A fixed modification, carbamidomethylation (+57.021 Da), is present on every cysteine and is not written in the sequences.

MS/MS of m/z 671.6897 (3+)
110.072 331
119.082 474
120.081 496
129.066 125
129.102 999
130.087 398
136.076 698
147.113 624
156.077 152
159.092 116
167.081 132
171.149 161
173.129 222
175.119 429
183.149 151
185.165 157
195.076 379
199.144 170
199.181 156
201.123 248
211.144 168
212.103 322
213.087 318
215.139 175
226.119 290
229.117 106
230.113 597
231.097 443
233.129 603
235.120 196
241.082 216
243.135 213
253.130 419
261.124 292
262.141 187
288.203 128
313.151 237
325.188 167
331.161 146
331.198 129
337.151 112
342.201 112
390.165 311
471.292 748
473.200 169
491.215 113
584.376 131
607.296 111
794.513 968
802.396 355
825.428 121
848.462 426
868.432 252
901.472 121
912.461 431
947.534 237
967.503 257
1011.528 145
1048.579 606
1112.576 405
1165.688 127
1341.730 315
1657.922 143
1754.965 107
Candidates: {"EEPYETVENKPLLPNIK": 0.90}
Elemental formula: C91H145N21O30 | Calculated monoisotopic mass: 2012.0466 Da | Share of listed intensity explained: 34% | Cleavages seen: 7 of 16 | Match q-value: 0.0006 | Precursor neutral mass: 2012.047 Da
Peak annotations: 147.113 -> y1; 471.292 -> y4; 584.376 -> y5; 794.513 -> y7; 1165.688 -> y10; 1657.922 -> y14; 1754.965 -> y15; 129.102 -> y1-H2O; 130.087 -> y1-NH3; 241.082 -> b2-H2O; 868.432 -> b15-H2O^2; 231.097 -> a2; 325.188 -> int. LPN; 390.165 -> int. EPY; 491.215 -> int. PYET; 136.076 -> immonium Y

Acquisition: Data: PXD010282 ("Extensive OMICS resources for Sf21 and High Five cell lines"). The study's record names Spodoptera frugiperda and Trichoplusia ni. Peptides were produced with trypsin as the protease. The software merged each recognised isotope cluster into one peak at charge 1.